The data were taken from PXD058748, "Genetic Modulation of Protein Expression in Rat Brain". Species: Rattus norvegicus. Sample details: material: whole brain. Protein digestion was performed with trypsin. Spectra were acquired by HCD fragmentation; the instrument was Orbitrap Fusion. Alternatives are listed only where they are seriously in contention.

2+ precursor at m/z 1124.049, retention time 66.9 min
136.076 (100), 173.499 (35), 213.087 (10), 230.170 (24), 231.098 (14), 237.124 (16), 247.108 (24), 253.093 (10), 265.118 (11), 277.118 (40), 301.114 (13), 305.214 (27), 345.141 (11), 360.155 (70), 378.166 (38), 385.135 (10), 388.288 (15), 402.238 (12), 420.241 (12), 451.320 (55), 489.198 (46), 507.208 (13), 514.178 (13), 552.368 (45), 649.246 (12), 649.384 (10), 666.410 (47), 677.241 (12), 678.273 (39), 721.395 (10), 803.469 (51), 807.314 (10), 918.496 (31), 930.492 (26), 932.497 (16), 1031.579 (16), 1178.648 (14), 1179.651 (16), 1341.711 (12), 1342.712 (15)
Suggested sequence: [Acetyl]-AYTENGEVYFIDHNTK[TMTpro], 99%
Intensity explained: 80%
Bond coverage: 13 of 15
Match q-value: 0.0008
Fragment assignments:
imm Y	136.076
internal TE-H2O	213.087
internal TE	231.098
internal YT-CO	237.124
internal YT-H2O	247.108
internal DH	253.093
internal YT	265.118
b2	277.118
internal ENG	301.114
whole tag	305.214
internal TEN	345.141
b3-H2O	360.155
b3	378.166
y1	451.320
b4-H2O	489.198
b4	507.208
y2	552.368
y3-NH3	649.384
y3	666.410
b6	678.273
y4	803.469
b7	807.314
y5	918.496
y6	1031.579
y7	1178.648
y7 isotope	1179.651
y8	1341.711
y8 isotope	1342.712